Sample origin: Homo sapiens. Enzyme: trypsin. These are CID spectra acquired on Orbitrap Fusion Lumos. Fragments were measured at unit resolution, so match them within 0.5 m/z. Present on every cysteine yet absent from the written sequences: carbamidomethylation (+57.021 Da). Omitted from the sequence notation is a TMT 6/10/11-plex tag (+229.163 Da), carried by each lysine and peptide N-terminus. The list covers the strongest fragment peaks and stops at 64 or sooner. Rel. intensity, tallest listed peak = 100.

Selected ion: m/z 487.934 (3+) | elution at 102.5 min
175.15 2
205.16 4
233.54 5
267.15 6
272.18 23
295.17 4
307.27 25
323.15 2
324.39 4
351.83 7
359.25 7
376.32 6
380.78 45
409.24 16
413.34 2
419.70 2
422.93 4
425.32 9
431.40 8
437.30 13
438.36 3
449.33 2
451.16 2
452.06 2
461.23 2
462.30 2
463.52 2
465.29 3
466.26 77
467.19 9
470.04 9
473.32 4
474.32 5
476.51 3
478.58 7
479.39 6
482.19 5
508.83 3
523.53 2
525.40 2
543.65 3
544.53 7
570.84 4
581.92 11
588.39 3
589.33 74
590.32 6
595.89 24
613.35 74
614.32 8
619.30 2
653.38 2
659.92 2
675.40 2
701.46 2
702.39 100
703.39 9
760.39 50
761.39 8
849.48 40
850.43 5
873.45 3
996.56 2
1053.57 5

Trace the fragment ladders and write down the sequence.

The precursor, m/z 487.934 with charge state 3+, has neutral mass 1460.780 Da.

Here is the y series, read from the C-terminus and starting from water plus a proton (19.018):
y1 175.15: +156.13 = R
y2 272.18: +97.03 = P
y3 409.24: +137.06 = H
y4 466.26: +57.02 = G
y5 613.35: +147.09 = F
y6 760.39: +147.04 = F
y7 873.45: +113.06 = L/I
Step from the final y ion to the whole peptide (MH+): 588.34 = a gap that this step does not resolve

b fragments, read from the N-terminus, starting with one proton (1.007):
b1 359.25: +358.24 = E with the terminal +229.16
b3 589.33: +230.08 = tentatively D + D, or E + T, or M + V, order unknown
b4 702.39: +113.06 = L/I
b5 849.48: +147.09 = F
b6 996.56: +147.08 = F
b7 1053.57: +57.01 = G
Beyond the last b ion, up to the whole peptide (MH+, less water): 390.21 = a gap that this step does not resolve

That gives E(230.08 Da)LFFGHPR; these steps do not settle the rest. L is written for L/I.

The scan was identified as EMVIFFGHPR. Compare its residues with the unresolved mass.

MV weighs 230.109, for the gap of 230.08.
Whole peptide: calculated 1460.780 Da, measured 1460.780.

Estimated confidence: 99%
Fragment matches: 702.39 b4, 466.26 y4, 589.33 b3, 613.35 y5, 760.39 y6, 380.78 y6^2, 849.48 b5, 307.27 y5^2, 595.89 b8^2, 272.18 y2, 409.24 y3, 437.30 y7^2, 703.39 b4 M+1, 425.32 b5^2, 467.19 y4 M+1, 614.32 y5 M+1, 761.39 y6 M+1, 359.25 b1, 590.32 b3 M+1, 1053.57 b7, 850.43 b5 M+1, 873.45 y7, 996.56 b6, 462.30 a2, 175.15 y1